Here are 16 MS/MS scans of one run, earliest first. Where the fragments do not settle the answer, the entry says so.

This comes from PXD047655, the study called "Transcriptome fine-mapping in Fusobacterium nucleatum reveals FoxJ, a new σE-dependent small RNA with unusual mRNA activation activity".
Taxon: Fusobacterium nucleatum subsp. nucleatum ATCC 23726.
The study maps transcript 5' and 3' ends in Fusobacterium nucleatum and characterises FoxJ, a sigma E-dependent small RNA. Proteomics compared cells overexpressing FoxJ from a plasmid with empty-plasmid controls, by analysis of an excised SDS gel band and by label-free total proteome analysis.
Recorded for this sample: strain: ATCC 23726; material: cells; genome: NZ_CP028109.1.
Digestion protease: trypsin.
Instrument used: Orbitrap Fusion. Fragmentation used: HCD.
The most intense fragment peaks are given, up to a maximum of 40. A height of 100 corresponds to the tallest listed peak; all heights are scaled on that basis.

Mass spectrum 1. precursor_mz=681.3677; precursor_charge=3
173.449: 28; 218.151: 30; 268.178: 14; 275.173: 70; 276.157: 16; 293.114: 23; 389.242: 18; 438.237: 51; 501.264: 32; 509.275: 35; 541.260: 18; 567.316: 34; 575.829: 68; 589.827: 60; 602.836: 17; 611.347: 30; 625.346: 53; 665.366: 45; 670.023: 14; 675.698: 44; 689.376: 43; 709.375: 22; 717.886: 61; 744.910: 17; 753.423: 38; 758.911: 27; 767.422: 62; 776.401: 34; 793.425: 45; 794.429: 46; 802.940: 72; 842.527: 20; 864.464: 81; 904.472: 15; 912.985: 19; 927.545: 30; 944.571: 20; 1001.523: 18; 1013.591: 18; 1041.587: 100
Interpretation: KRGVIASSAGNHAQGVAYGAK
How sure: 0.99
Share of listed intensity explained: 76% | Observed mass: 2041.081 Da
Ion assignments: y(2)+ (218.151); y(3)+ (275.173); y(4)+ (438.237); y(5)+ (509.275); y(7)+ (665.366); y(8)+ (793.425); y(9)+ (864.464); y(10)+ (1001.523); y(10)++ (501.264); b(10)+ (927.545); b(11)+ (1041.587); b(12)++ (589.827); b(13)++ (625.346); b(14)++ (689.376); b(15)++ (717.886); b(16)++ (767.422); b(17)++ (802.940); b(19)++ (912.985); y(8)-NH3+ (776.401); b(2)-NH3+ (268.178); b(15)-NH3++ (709.375); b(16)-NH3++ (758.911); b(17)-NH3++ (794.429); b(19)-NH3++ (904.472); a(11)+ (1013.591); precursor-NH3+++ (675.698)

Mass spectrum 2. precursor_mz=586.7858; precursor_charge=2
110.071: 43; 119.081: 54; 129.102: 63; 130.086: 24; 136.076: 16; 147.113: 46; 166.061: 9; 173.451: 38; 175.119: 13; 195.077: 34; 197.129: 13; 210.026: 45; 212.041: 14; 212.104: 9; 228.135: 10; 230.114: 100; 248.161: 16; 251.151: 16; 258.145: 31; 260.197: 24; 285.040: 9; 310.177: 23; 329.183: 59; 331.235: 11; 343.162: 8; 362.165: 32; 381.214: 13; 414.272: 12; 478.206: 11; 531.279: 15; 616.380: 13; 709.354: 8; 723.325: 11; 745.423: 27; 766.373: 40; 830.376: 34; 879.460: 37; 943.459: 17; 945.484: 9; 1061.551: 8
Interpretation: TQIGSSAM(+15.99)AYK
How sure: 0.99
Share of listed intensity explained: 45% | Observed mass: 1171.557 Da
Ion assignments: y(1)+ (147.113); y(2)+ (310.177); y(3)+ (381.214); y(8)+ (830.376); y(9)+ (943.459); b(2)+ (230.114); y(1)-H2O+ (129.102); y(1)-NH3+ (130.086); y(7)-CH4SO+ (709.354); y(8)-CH4SO+ (766.373); y(9)-CH4SO+ (879.460); b(2)-H2O+ (212.104); internal IGS (258.145); imm(Y) (136.076)

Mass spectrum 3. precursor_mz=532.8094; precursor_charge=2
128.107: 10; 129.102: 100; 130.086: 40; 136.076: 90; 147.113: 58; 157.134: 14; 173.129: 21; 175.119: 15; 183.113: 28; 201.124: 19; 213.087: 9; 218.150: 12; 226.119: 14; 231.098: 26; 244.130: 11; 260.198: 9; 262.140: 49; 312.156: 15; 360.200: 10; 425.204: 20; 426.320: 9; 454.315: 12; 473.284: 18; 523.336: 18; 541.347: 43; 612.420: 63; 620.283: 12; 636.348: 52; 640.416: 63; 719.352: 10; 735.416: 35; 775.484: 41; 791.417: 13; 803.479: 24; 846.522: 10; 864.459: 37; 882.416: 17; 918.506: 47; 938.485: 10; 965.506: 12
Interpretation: RALISVYDK
How sure: 0.99
Share of listed intensity explained: 62% | Observed mass: 1063.604 Da
Ion assignments: y(1)+ (147.113); y(2)+ (262.140); y(3)+ (425.204); b(4)+ (454.315); b(5)+ (541.347); b(6)+ (640.416); b(7)+ (803.479); b(8)+ (918.506); y(1)-H2O+ (129.102); y(1)-NH3+ (130.086); y(2)-H2O+ (244.130); b(5)-H2O+ (523.336); a(4)+ (426.320); a(6)+ (612.420); a(7)+ (775.484); imm(Y) (136.076)
Probably co-isolated: VTEVYINAR/2 at m/z 532.79, with y(1)+ (175.119); b(2)+ (201.124); y(3)+ (360.200); y(4)+ (473.284); y(5)+ (636.348); y(6)+ (735.416); y(7)+ (864.459); y(8)+ (965.506)

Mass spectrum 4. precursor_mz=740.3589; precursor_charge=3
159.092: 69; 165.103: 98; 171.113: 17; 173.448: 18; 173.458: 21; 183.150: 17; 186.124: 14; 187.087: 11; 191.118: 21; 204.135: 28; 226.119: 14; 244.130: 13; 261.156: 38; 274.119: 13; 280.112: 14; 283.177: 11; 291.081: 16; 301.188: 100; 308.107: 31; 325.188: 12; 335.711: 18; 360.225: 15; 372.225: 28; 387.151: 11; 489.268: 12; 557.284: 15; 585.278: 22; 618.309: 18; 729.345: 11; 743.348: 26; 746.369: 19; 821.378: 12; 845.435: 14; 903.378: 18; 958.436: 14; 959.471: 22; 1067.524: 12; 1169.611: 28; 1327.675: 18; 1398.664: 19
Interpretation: FC(+57.02)GGGYLHGTPINVQEEVNK
How sure: 0.99
Share of listed intensity explained: 30% | Observed mass: 2218.055 Da
Ion assignments: y(2)+ (261.156); y(3)+ (360.225); y(4)+ (489.268); y(5)+ (618.309); y(6)+ (746.369); y(7)+ (845.435); y(8)+ (959.471); y(10)+ (1169.611); y(12)+ (1327.675); b(2)+ (308.107); y(2)-NH3+ (244.130); y(6)-NH3+ (729.345); a(2)+ (280.112); internal PIN (325.188); internal QEE (387.151)

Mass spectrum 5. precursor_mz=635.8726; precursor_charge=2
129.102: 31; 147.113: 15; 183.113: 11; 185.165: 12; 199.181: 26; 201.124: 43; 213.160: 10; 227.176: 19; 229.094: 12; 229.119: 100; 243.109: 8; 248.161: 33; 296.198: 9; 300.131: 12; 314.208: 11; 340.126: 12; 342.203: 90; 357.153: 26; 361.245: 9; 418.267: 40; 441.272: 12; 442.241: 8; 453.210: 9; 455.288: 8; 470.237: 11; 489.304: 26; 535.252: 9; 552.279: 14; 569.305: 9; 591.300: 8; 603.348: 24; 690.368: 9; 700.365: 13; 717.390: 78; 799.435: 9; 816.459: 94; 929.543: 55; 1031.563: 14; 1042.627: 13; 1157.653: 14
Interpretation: IDILVNNAGITK
How sure: 0.99
Share of listed intensity explained: 87% | Observed mass: 1269.731 Da
Ion assignments: y(1)+ (147.113); y(2)+ (248.161); y(3)+ (361.245); y(4)+ (418.267); y(5)+ (489.304); y(6)+ (603.348); y(7)+ (717.390); y(8)+ (816.459); y(9)+ (929.543); y(10)+ (1042.627); y(11)+ (1157.653); b(2)+ (229.119); b(3)+ (342.203); b(4)+ (455.288); y(1)-H2O+ (129.102); y(7)-NH3+ (700.365); y(8)-NH3+ (799.435); a(2)+ (201.124); a(3)+ (314.208); internal LV-CO (185.165); internal IL-CO (199.181); internal LV (213.160); internal IL (227.176); internal NN (229.094); internal NAG (243.109); internal NNA (300.131); internal NNAG (357.153); internal DILV (441.272)

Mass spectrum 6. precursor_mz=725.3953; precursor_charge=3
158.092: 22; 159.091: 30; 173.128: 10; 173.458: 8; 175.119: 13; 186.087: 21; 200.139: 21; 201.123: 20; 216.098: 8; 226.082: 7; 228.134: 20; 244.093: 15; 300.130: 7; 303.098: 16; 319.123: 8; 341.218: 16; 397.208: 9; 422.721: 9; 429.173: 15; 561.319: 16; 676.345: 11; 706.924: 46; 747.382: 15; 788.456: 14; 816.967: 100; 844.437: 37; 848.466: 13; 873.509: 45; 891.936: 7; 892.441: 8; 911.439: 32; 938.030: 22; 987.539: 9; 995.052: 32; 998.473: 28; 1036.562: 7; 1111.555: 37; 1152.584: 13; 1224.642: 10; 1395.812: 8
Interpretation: NANEIGYPVLVRPSYVLGGR
How sure: 0.90
Share of listed intensity explained: 51% | Observed mass: 2173.164 Da
Ion assignments: y(1)+ (175.119); y(8)+ (848.466); y(13)++ (706.924); y(14)++ (788.456); y(15)++ (816.967); y(16)++ (873.509); y(17)++ (938.030); y(18)++ (995.052); b(2)+ (186.087); b(3)+ (300.130); b(4)+ (429.173); y(9)-NH3+ (987.539); y(13)-NH3+ (1395.812); a(2)+ (158.092); internal NE-CO (216.098); internal NE-H2O (226.082); internal NE (244.093)
Probably co-isolated: NLILSPYFSAGNR/2 at m/z 726.39, with b(2)+ (228.134); b(3)+ (341.218); y(8)+ (911.439); y(9)+ (998.473); y(10)+ (1111.555); y(11)+ (1224.642)

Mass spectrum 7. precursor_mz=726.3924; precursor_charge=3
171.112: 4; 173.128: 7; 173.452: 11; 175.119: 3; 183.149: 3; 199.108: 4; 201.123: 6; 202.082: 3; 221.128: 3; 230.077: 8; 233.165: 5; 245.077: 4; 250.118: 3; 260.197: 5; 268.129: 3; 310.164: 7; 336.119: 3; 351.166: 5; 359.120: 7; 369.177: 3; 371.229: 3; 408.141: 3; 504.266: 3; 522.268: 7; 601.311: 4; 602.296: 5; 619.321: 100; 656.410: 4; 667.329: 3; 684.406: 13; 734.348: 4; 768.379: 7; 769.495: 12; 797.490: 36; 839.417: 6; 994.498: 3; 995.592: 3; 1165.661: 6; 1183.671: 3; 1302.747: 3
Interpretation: LSDRVLIPTSTFIDPPYSR
How sure: 0.99
Share of listed intensity explained: 71% | Observed mass: 2176.155 Da
Ion assignments: y(1)+ (175.119); y(4)+ (522.268); y(5)+ (619.321); y(5)++ (310.164); y(6)+ (734.348); y(8)+ (994.498); b(2)+ (201.123); b(6)+ (684.406); b(7)+ (797.490); b(9)+ (995.592); b(11)+ (1183.671); y(5)-H2O+ (601.311); y(5)-NH3+ (602.296); b(11)-H2O+ (1165.661); a(2)+ (173.128); a(6)+ (656.410); a(7)+ (769.495); internal PT-CO (171.112); internal PT (199.108)
Probably co-isolated: NDEYGDPLINDHHAVAMGLATYDELK/4 at m/z 726.09, with b(2)+ (230.077); y(2)+ (260.197); b(3)+ (359.120); y(4)+ (504.266); y(5)+ (667.329); y(6)+ (768.379); y(7)+ (839.417)

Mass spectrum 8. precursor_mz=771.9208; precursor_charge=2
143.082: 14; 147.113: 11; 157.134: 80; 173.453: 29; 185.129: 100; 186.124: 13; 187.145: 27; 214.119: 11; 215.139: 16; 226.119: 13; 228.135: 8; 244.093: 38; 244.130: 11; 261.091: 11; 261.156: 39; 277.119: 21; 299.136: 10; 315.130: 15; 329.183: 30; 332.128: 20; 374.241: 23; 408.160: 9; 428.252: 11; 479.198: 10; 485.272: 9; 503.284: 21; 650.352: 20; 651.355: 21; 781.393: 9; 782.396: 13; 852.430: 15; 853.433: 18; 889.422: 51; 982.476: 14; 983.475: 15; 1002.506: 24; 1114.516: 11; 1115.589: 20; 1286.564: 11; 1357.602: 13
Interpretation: TINVIIPYYGYAR
How sure: 0.90
Share of listed intensity explained: 21% | Observed mass: 1541.827 Da
Ion assignments: y(7)+ (889.422); y(8)+ (1002.506); y(9)+ (1115.589); b(2)+ (215.139); b(3)+ (329.183); b(4)+ (428.252); a(2)+ (187.145)
Probably co-isolated: IAAGDMEAMFELNK/2 at m/z 770.36, with y(1)+ (147.113); b(2)+ (185.129); y(2)+ (261.156); y(3)+ (374.241); y(4)+ (503.284); y(5)+ (650.352); y(6)+ (781.393); y(7)+ (852.430)

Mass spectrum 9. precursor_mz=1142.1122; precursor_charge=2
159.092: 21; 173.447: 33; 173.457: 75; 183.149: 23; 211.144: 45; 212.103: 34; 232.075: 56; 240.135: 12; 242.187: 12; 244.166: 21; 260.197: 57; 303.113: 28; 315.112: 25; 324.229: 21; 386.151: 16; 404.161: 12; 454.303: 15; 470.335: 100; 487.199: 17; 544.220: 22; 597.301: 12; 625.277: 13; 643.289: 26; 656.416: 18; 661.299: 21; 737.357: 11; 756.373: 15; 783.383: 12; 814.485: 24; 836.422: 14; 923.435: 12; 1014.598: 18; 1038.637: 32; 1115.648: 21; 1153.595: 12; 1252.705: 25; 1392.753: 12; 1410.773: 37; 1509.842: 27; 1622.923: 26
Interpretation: AC(+57.02)ATTGVIVSAHTSLGTWPILK
How sure: 0.99
Share of listed intensity explained: 68% | Observed mass: 2282.210 Da
Ion assignments: y(2)+ (260.197); y(4)+ (470.335); y(5)+ (656.416); y(7)+ (814.485); y(9)+ (1014.598); y(10)+ (1115.648); y(11)+ (1252.705); y(13)+ (1410.773); y(14)+ (1509.842); y(15)+ (1622.923); b(2)+ (232.075); b(3)+ (303.113); b(4)+ (404.161); b(7)+ (661.299); y(2)-H2O+ (242.187); y(13)-H2O+ (1392.753); b(4)-H2O+ (386.151); b(5)-H2O+ (487.199); b(6)-H2O+ (544.220); b(7)-H2O+ (643.289); b(8)-H2O+ (756.373); internal PI-CO (183.149); internal PI (211.144); internal PIL (324.229); imm(W) (159.092)

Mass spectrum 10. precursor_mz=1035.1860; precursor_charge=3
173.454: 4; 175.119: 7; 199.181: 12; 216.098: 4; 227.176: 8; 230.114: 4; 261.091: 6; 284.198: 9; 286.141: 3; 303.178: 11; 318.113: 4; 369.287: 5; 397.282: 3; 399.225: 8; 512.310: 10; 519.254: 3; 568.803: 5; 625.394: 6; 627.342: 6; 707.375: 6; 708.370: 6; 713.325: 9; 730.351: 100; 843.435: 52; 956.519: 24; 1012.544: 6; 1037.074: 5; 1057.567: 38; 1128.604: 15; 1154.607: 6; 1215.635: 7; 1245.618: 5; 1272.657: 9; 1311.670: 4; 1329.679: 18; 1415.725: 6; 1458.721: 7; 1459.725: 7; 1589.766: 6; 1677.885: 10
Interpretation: IIGIDLGTTNSC(+57.02)VAVMEGGSATIIPNSEGAR
How sure: 0.99
Share of listed intensity explained: 88% | Observed mass: 3102.536 Da
Ion assignments: y(1)+ (175.119); y(3)+ (303.178); y(5)+ (519.254); y(7)+ (730.351); y(8)+ (843.435); y(9)+ (956.519); y(10)+ (1057.567); y(11)+ (1128.604); y(12)+ (1215.635); y(13)+ (1272.657); y(14)+ (1329.679); y(15)+ (1458.721); y(16)+ (1589.766); b(2)+ (227.176); b(3)+ (284.198); b(4)+ (397.282); b(5)+ (512.310); b(6)+ (625.394); b(12)+ (1245.618); b(14)+ (1415.725); y(7)-NH3+ (713.325); y(14)-H2O+ (1311.670); a(2)+ (199.181); a(4)+ (369.287); internal TN (216.098); internal ME (261.091); internal GID (286.141); internal MEG (318.113); internal IGID (399.225); y(15)+ isotope (1459.725)

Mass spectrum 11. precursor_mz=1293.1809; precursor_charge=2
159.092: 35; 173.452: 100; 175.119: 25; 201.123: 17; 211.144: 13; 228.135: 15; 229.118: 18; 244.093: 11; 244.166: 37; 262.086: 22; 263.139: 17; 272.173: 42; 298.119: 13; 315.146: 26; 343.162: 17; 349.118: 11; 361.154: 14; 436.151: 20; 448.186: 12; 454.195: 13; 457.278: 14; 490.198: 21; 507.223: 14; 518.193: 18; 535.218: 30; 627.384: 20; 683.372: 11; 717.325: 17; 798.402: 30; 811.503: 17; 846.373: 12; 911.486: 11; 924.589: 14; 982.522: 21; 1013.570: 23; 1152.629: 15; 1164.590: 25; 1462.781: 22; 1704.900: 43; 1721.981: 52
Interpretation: SSM(+15.99)NVESIPTGSINLDIALGIGGVPK
How sure: 0.90
Share of listed intensity explained: 37% | Observed mass: 2584.347 Da
Ion assignments: y(2)+ (244.166); y(5)+ (457.278); y(7)+ (627.384); y(9)+ (811.503); y(10)+ (924.589); y(18)+ (1721.981); b(4)+ (436.151); b(5)+ (535.218); b(5)-NH3+ (518.193); b(8)-H2O+ (846.373); a(5)+ (507.223); internal GIG (228.135); internal NVE (343.162); internal SM(+15.99)N (349.118); internal M(+15.99)NV (361.154); internal SM(+15.99)NV (448.186); internal M(+15.99)NVE (490.198)

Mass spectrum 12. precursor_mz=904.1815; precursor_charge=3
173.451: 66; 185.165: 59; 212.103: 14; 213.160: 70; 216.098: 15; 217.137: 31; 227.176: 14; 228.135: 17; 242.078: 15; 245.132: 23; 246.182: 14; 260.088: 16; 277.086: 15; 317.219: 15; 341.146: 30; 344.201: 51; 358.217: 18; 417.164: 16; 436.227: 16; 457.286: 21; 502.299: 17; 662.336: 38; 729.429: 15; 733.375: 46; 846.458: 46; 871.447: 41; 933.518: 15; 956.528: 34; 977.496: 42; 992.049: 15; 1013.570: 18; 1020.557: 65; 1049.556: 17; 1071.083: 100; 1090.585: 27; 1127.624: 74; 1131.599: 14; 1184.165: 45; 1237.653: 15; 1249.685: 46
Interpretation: LVMLLTGAPSIRDVILFPQMKPRD
How sure: 0.90
Share of listed intensity explained: 58% | Observed mass: 2709.523 Da
Ion assignments: y(7)+ (871.447); y(7)++ (436.227); y(9)+ (1131.599); y(16)++ (956.528); y(17)++ (992.049); y(18)++ (1020.557); y(19)++ (1071.083); y(20)++ (1127.624); y(21)++ (1184.165); y(22)++ (1249.685); b(2)+ (213.160); b(3)+ (344.201); b(4)+ (457.286); a(2)+ (185.165); internal ML-CO (217.137); internal LL (227.176); internal ML (245.132); internal MLL (358.217)

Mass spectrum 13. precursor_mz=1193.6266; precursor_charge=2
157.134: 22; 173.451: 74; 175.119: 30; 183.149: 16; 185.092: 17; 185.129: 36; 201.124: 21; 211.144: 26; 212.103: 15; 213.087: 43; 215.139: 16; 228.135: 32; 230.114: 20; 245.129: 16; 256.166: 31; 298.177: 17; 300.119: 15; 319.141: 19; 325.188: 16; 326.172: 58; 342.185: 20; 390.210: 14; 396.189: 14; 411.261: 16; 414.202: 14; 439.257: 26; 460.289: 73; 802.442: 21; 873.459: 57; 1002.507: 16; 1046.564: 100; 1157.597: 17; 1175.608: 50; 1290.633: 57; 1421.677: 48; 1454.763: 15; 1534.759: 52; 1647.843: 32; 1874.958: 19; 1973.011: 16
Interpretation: ALAASPDIILMDEPFGAVDAITR
How sure: 0.98
Share of listed intensity explained: 69% | Observed mass: 2385.239 Da
Ion assignments: y(1)+ (175.119); y(4)+ (460.289); y(8)+ (802.442); y(10)+ (1046.564); y(11)+ (1175.608); y(12)+ (1290.633); y(13)+ (1421.677); y(14)+ (1534.759); y(15)+ (1647.843); y(18)+ (1973.011); b(2)+ (185.129); b(3)+ (256.166); y(11)-H2O+ (1157.597); a(2)+ (157.134); internal SP (185.092); internal AAS-H2O (212.103); internal PD (213.087); internal IT (215.139); internal GAV (228.135); internal AAS (230.114); internal PF (245.129); internal SPD (300.119); internal PDI (326.172); internal PDII (439.257)

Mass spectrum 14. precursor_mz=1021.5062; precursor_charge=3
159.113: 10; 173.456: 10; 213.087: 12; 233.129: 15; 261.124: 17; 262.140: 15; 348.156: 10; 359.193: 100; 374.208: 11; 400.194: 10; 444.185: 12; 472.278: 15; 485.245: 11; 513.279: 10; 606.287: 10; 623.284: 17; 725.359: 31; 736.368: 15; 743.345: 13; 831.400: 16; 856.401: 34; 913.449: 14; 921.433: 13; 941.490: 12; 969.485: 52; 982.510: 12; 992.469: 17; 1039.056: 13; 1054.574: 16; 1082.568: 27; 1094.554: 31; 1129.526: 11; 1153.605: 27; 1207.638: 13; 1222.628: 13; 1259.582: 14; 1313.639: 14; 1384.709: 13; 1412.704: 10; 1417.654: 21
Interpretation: ENRLPDMIIAC(+57.02)VGGGSNAIGAFAEFIPDK
How sure: 0.99
Share of listed intensity explained: 63% | Observed mass: 3061.497 Da
Ion assignments: y(2)+ (262.140); y(3)+ (359.193); y(4)+ (472.278); y(10)+ (1094.554); y(11)+ (1207.638); b(3)+ (400.194); b(4)+ (513.279); b(6)+ (725.359); b(7)+ (856.401); b(8)+ (969.485); b(8)++ (485.245); b(9)+ (1082.568); b(10)+ (1153.605); b(11)+ (1313.639); b(12)+ (1412.704); a(8)+ (941.490); a(9)+ (1054.574); a(12)+ (1384.709); internal PD (213.087); internal FAE (348.156)

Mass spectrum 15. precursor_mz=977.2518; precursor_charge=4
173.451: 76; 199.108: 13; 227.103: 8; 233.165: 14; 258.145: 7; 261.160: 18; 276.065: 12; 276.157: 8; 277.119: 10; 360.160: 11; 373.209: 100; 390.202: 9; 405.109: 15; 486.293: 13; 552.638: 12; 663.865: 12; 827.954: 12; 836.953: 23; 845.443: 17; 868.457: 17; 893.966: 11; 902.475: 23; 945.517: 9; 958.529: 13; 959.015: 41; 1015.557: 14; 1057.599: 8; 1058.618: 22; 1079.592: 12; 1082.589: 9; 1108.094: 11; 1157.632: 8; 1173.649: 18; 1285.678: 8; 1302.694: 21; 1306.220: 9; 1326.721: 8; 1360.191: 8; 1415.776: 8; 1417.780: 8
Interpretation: KVGIVGIGHVGSHC(+57.02)ALSMLLQGVC(+57.02)DEMVLMDIIPEK
How sure: 0.90
Share of listed intensity explained: 56% | Observed mass: 3904.978 Da
Ion assignments: y(2)+ (276.157); y(3)+ (373.209); y(4)+ (486.293); y(7)+ (845.443); y(8)+ (958.529); y(9)+ (1057.599); b(17)++ (836.953); b(18)++ (902.475); b(19)++ (959.015); b(20)++ (1015.557); b(21)++ (1079.592); b(22)++ (1108.094); b(23)++ (1157.632); y(2)-H2O+ (258.145); b(17)-H2O++ (827.954); b(18)-NH3++ (893.966); internal PE-CO (199.108); internal PE (227.103); internal C(+57.02)D (276.065); internal EMV (360.160); internal C(+57.02)DE (405.109)

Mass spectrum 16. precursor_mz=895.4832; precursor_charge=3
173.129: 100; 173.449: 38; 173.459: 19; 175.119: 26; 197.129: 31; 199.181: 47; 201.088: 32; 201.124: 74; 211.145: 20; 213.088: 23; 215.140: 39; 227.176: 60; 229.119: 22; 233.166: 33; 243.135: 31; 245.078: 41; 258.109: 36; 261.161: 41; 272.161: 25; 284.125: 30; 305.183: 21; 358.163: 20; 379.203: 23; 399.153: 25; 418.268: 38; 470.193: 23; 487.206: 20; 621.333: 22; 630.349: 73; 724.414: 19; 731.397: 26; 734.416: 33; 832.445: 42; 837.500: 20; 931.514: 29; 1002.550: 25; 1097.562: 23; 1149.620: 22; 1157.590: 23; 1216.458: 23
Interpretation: LLVLDEPTAVLTEDEAQILLETMK
How sure: 0.60
Other possibilities: anything else, probability 0.40
Observed mass: 2683.428 Da
Ion assignments: y(3)+ (379.203); y(5)+ (621.333); y(6)+ (734.416); b(2)+ (227.176); a(2)+ (199.181)
Probably co-isolated: IFITNADVAETYVVFAVTTPDIGTK/3 at m/z 895.81, with b(2)+ (261.161); y(3)+ (305.183); y(4)+ (418.268); y(6)+ (630.349); y(7)+ (731.397); y(8)+ (832.445); y(9)+ (931.514); y(10)+ (1002.550); y(11)+ (1149.620)